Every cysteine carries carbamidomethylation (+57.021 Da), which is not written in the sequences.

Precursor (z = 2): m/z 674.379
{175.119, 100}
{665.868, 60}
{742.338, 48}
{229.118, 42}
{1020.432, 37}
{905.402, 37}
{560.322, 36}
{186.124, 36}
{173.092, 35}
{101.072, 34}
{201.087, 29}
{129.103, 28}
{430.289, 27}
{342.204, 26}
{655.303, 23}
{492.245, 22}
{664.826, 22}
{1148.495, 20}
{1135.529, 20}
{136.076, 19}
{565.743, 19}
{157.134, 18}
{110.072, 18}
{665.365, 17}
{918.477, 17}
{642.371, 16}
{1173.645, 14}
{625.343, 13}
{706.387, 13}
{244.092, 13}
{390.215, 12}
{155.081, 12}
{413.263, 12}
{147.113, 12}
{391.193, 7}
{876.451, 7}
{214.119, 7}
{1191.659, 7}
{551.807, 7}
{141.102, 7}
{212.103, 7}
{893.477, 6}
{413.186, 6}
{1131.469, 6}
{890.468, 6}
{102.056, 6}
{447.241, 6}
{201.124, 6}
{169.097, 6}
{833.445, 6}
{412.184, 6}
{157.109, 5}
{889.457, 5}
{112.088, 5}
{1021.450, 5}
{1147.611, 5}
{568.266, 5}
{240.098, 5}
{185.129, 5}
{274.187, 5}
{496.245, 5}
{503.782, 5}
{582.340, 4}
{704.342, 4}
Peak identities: y1 at 175.119, prec-NH3^2 at 665.868, b2 at 229.118, y9^2 at 560.322, y3 at 430.289, b3 at 342.204, imm H at 110.072, prec-H2O^2 at 665.365, b8 at 918.477, y5 at 642.371, b10 at 1173.645, y5-NH3 at 625.343, b6 at 706.387, y6^2 at 390.215, y3-NH3 at 413.263, y7-NH3 at 876.451, y9-NH3^2 at 551.807, y7 at 893.477, imm E at 102.056, y7^2 at 447.241, a2 at 201.124, y1-H2O at 157.109, imm R-NH3 at 112.088, y8^2 at 503.782
Candidate peptides:
- VEIINHPDVRR [99%]
Monoisotopic mass: 1346.7419 Da | Matched intensity: 44% | Backbone bonds with an ion: 7 of 10 | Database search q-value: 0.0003 | From protein: Broad-specificity linear acyl-CoA dehydrogenase FadE5 (FRAAL0066, Q0RUJ1) | Residues: 392-402 | Species: Frankia alni | Observed mass: 1346.743 Da | Order taken from the database: V1-E2, P7-D8, V9-R10
Probable second peptide in the scan: AEQDYSYTSER, 2+, precursor 674.79. Ions: b2 at 201.087, y3 at 391.193, y4 at 492.245, y5 at 655.303, y6 at 742.338, y7 at 905.402, y8 at 1020.432, y9 at 1148.495

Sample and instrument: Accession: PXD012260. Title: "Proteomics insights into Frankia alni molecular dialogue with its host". Sample: Frankia alni ACN14a. Conditions of this sample: strain: ACN14a. The enzyme used for digestion was trypsin. Spectra from Q Exactive.